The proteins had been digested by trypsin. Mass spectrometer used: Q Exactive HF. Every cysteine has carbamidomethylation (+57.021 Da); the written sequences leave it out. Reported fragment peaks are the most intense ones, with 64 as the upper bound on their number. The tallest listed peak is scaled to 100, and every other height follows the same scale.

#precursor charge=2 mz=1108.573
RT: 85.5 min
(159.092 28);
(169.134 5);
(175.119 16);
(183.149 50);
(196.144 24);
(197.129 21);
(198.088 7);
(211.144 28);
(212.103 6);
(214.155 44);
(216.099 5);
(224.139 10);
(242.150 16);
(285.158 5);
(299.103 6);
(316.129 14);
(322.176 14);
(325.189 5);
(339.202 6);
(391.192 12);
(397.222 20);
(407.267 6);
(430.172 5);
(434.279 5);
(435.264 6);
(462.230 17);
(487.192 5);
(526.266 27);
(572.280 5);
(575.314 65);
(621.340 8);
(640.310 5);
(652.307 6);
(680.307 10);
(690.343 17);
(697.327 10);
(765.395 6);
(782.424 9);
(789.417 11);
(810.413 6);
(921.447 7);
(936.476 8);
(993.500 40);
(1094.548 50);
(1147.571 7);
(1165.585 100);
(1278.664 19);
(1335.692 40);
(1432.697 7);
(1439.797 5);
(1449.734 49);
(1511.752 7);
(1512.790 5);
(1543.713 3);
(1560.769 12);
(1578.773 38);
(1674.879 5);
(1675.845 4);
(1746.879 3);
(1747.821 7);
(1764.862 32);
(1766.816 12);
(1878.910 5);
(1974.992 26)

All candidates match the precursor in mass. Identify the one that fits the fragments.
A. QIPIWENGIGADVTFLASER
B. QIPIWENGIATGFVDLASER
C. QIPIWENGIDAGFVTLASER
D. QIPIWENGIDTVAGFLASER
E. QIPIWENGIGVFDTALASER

B
b and y ion matches: 13 for A, 18 for B, 13 for C, 13 for D and 13 for E.

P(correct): 99%
Identified fragments: 159.092 Imm-W | 175.119 y1 | 183.149 internal IP-CO | 211.144 internal IP | 214.155 a2 | 224.139 b2-H2O | 242.150 b2 | 285.158 internal NGI | 316.129 internal WE | 322.176 b3-NH3 | 339.202 b3 | 391.192 y3 | 397.222 internal PIW | 430.172 internal WEN | 434.279 b4-H2O | 435.264 b4-NH3 | 462.230 y4 | 487.192 internal WENG | 526.266 internal PIWE | 575.314 y5 | 621.340 b5-NH3 | 640.310 internal PIWEN | 690.343 y6 | 697.327 internal PIWENG | 789.417 y7 | 921.447 b8-NH3 | 936.476 y8 | 993.500 y9 | 1094.548 y10 | 1147.571 y11-H2O | 1165.585 y11 | 1278.664 y12 | 1335.692 y13 | 1432.697 y14-NH3 | 1449.734 y14 | 1560.769 y15-H2O | 1578.773 y15 | 1747.821 y16-NH3 | 1764.862 y16 | 1974.992 y18